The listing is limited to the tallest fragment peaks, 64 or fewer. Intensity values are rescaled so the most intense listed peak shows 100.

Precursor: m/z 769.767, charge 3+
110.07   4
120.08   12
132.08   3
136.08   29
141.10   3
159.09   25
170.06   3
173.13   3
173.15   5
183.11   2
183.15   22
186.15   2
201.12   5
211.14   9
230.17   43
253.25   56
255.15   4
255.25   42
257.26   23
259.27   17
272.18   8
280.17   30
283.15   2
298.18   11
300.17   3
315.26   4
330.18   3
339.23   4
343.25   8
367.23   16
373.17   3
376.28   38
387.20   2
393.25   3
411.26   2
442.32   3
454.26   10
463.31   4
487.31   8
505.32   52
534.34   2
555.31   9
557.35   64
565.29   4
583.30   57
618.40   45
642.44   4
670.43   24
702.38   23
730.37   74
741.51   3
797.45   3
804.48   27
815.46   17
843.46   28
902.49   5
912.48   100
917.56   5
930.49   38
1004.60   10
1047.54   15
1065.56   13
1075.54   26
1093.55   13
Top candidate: [TMT6plex]-HSEFISYPISLWIEK[TMT6plex] - very high
PTMs: a TMT 6/10/11-plex tag on the N-terminus and a TMT 6/10/11-plex tag on K15; Theoretical neutral mass: 2306.2717 Da; Intensity explained: 74%; Bonds covered: 13 of 14; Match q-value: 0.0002; Measured neutral mass: 2306.279 Da; Order not fixed by the main ion series: P8-I9
Peak assignments:
110.07   4 imm(H)
120.08   12 imm(F)
132.08   3 unknown
136.08   29 imm(Y)
141.10   3 unknown
159.09   25 imm(W)
170.06   3 unknown
173.13   3 internal IS-CO
173.15   5 unknown
183.11   2 internal IS-H2O
183.15   22 internal PI-CO
186.15   2 unknown
201.12   5 internal IS
211.14   9 internal PI
230.17   43 tag ion
253.25   56 unknown
255.15   4 unknown
255.25   42 unknown
257.26   23 unknown
259.27   17 unknown
272.18   8 internal LW-CO
280.17   30 internal PIS-H2O
283.15   2 b3-H2O(2+)
298.18   11 internal PIS
300.17   3 internal LW
315.26   4 unknown
330.18   3 unknown
339.23   4 a1
343.25   8 unknown
367.23   16 b1
373.17   3 unknown
376.28   38 y1
387.20   2 internal SLW
393.25   3 unknown
411.26   2 internal PISL
442.32   3 unknown
454.26   10 b2
463.31   4 unknown
487.31   8 y2-H2O
505.32   52 y2
534.34   2 unknown
555.31   9 a3
557.35   64 unknown
565.29   4 b3-H2O
583.30   57 b3
618.40   45 y3
642.44   4 unknown
670.43   24 unknown
702.38   23 a4
730.37   74 b4
741.51   3 unknown
797.45   3 unknown
804.48   27 y4
815.46   17 a5
843.46   28 b5
902.49   5 a6
912.48   100 b6-H2O
917.56   5 y5
930.49   38 b6
1004.60   10 y6
1047.54   15 unknown
1065.56   13 a7
1075.54   26 b7-H2O
1093.55   13 b7

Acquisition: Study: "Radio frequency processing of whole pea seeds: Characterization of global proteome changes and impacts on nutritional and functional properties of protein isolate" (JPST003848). The sample comes from Lathyrus oleraceus subsp. oleraceus. Recorded for this sample: material: seed protein isolate. Digestion was done with trypsin. The spectra were recorded on Q Exactive.